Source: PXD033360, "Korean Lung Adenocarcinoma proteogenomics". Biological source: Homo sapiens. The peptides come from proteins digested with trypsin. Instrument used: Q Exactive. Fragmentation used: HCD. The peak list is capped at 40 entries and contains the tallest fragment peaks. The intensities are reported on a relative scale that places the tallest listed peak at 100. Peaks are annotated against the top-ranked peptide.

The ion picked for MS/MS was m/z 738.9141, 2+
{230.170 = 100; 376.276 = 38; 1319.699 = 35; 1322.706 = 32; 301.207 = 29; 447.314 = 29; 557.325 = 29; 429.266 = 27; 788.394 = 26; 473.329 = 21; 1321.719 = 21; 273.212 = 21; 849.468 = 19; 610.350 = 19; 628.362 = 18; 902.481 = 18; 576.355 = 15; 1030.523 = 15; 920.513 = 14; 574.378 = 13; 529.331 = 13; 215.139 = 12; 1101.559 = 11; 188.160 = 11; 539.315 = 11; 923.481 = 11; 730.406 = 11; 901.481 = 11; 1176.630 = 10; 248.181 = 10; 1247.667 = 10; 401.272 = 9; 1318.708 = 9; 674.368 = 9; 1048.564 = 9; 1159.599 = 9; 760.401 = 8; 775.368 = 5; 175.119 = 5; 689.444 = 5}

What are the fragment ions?
376.276: y1 +K[TMT6plex]
447.314: y2 +A
576.355: y3 +E
689.444: y4 +I
849.468: y5 +C[Carbamidomethyl]
920.513: y6 +A
1048.564: y7 +Q
1176.630: y8 +Q
301.207: b1 +[TMT6plex]-A
429.266: b2 +Q
557.325: b3 +Q
628.362: b4 +A
788.394: b5 +C[Carbamidomethyl]
901.481: b6 +I
1030.523: b7 +E
1101.559: b8 +A
1159.599: y8-NH3
539.315: b3-H2O
610.350: b4-H2O
273.212: a1
401.272: a2
529.331: a3
760.401: a5
730.406: p-NH3++
230.170: intact tag

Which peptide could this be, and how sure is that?
[TMT6plex]-AQQAC[Carbamidomethyl]IEAK[TMT6plex] (0.99)

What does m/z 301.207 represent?
The annotation at m/z 301.207 is b1, which stands for the first residue (A), charge 1+.

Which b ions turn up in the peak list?
b1, b2, b3, b4, b5, b6, b7 and b8.

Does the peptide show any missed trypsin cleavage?
There are none.